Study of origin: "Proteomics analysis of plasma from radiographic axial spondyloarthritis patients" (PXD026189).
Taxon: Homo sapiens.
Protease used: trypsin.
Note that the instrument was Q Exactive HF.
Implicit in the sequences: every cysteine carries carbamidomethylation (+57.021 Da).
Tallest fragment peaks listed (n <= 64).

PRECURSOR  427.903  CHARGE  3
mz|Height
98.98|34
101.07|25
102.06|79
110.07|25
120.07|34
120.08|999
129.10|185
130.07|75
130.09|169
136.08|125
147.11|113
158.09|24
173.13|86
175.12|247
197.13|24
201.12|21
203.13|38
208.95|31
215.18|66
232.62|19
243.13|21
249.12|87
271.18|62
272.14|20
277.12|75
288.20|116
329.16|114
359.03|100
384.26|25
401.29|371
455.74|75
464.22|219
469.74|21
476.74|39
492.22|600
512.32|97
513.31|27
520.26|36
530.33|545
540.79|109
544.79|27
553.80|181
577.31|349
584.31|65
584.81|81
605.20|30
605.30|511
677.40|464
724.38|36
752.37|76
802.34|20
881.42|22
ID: RDGYLFQ[Deamidated]LLR
Estimated probability: 99%
Alternatives: none
Modifications: deamidation on Q7 | Formula: C59H92N16O16 | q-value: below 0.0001 | From protein: Histidine-rich glycoprotein (HRG, P04196) | Position in protein: 43-52 | Precursor neutral mass: 1280.687 Da
Fragment assignments: imm. F = 120.08; imm. Y = 136.08; y1-NH3 = 158.09; y1 = 175.12; internal Q[Deamidated]L = 243.13; internal FQ[Deamidated]-CO = 249.12; y2-NH3 = 271.18; b2 = 272.14; internal FQ[Deamidated] = 277.12; y2 = 288.20; b3 = 329.16; y3-NH3 = 384.26; y3 = 401.29; a4 = 464.22; b4 = 492.22; y4-H2O = 512.32; y4 = 530.33; a5 = 577.31; b5 = 605.30; y5 = 677.40; a6 = 724.38; b6 = 752.37; b7 = 881.42